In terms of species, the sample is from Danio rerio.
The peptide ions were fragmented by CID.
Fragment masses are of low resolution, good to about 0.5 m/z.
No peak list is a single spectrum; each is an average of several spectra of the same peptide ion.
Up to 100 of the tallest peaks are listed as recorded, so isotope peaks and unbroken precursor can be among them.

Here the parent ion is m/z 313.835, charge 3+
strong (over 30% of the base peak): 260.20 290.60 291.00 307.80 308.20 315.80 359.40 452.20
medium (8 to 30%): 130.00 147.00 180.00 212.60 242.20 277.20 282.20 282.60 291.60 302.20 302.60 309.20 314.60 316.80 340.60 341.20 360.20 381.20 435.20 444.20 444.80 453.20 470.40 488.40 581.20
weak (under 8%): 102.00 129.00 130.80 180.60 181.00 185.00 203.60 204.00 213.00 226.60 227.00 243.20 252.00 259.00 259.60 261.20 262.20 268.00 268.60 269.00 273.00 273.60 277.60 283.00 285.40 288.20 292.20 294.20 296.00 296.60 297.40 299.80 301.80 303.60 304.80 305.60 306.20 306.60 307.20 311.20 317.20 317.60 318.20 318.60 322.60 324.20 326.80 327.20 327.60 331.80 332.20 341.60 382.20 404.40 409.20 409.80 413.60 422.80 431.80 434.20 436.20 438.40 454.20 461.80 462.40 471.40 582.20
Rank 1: NHEAEVLK
Confidence: confident, 99%
Elemental formula: C40H66N12O14
Share of listed intensity explained: 40%
Stretches of unproven order: N1-E3
Peaks accounted for: 147.00 = y1, 242.20 = y2-H2O, 260.20 = y2, 282.20 = b5-H2O++, 291.00 = b5++, 307.80 = precursor-H2O+++, 340.60 = b6++, 359.40 = y3, 360.20 = y3 13C, 381.20 = b3, 382.20 = b3 13C, 452.20 = b4, 453.20 = b4 13C, 488.40 = y4, 581.20 = b5, 582.20 = b5 13C